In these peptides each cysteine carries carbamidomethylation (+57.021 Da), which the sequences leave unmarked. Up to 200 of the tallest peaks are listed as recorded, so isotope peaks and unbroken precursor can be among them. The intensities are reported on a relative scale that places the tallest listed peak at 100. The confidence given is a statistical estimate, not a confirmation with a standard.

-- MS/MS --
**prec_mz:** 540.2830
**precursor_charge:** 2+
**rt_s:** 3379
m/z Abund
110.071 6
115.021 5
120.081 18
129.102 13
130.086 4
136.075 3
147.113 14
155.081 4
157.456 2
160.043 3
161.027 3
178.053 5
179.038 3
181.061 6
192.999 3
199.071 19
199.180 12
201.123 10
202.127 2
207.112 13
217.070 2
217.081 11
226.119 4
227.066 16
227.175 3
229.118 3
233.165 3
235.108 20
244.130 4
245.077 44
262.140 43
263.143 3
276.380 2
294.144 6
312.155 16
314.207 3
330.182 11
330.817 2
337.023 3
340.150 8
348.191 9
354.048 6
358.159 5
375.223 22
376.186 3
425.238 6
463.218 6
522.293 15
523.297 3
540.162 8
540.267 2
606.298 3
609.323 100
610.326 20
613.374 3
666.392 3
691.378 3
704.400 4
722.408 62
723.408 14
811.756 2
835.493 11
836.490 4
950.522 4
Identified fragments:
147.113	y1
262.140	y2
375.223	y3
522.293	y4
609.323	y5
722.408	y6
835.493	y7
950.522	y8
245.077	b2
358.159	b3
129.102	y1-H2O
130.086	y1-NH3
244.130	y2-H2O
704.400	y6-H2O
227.066	b2-H2O
340.150	b3-H2O
217.081	a2
199.180	II-CO internal
201.123	IS internal
207.112	SF-CO internal
227.175	II internal
229.118	DI internal
235.108	SF internal
314.207	IIS internal
330.182	ISF-H2O internal
348.191	ISF internal
376.186	FID internal
463.218	SFID internal
120.081	imm F
202.127	IS internal iso1
263.143	y2 iso1
523.297	y4 iso1
610.326	y5 iso1
723.408	y6 iso1
836.490	y7 iso1
Peptide: EDIISFIDK
ID confidence: 0.99
Lower-ranked matches: -
Mods: none
Elemental formula: C49H78N10O17
Calculated monoisotopic mass: 1078.5546 Da
Precursor mass error: -3.0 ppm
Bonds covered: 8 of 8
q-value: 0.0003
Observed mass: 1078.551 Da

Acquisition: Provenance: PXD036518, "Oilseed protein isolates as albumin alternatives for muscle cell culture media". Proteins were proteolysed with trypsin. Fragment spectra were generated by HCD and measured on Orbitrap Exploris 480.